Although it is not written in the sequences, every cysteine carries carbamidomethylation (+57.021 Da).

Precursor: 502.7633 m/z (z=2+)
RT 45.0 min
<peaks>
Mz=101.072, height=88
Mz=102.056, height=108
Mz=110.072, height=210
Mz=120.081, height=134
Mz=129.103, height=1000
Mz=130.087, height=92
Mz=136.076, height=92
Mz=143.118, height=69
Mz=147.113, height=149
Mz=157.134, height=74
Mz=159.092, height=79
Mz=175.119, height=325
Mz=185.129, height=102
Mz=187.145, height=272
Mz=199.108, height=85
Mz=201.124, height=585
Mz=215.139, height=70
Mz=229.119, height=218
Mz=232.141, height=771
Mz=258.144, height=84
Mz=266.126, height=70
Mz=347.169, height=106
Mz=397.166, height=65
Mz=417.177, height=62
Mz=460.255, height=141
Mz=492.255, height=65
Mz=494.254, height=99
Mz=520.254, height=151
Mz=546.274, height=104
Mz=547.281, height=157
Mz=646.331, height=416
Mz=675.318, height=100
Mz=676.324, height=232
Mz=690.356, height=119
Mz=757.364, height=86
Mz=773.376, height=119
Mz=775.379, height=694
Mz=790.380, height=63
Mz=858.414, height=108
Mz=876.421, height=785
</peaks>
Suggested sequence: KTEWLDGR
Posterior probability: 0.99
Modified residues: none; Calculated monoisotopic mass: 1003.5087 Da; Precursor error: +3.3 ppm; Share of listed intensity explained: 56%; Bonds covered: 7 of 7; Protein: Peptidyl-prolyl cis-trans isomerase (DPMN_109591, A0A9D4QN57); Precursor neutral mass: 1003.512 Da
Annotated peaks:
| m/z | ion |
|---|---|
| 102.06 | immonium E |
| 159.09 | immonium W |
| 175.12 | y1 |
| 201.12 | int. LD-28 |
| 229.12 | int. LD |
| 232.14 | y2 |
| 347.17 | y3 |
| 417.18 | int. TEW |
| 460.26 | y4 |
| 494.25 | precursor-17^2 |
| 646.33 | y5 |
| 757.36 | y6-18 |
| 773.38 | b6 |
| 775.38 | y6 |
| 858.41 | y7-18 |
| 876.42 | y7 |

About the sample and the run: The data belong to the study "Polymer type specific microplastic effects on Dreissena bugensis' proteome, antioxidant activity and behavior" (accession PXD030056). The sample comes from Dreissena rostriformis bugensis. Sample conditions: material: digestive gland. Digestion was done with trypsin. Acquisition was done on Q Exactive HF-X.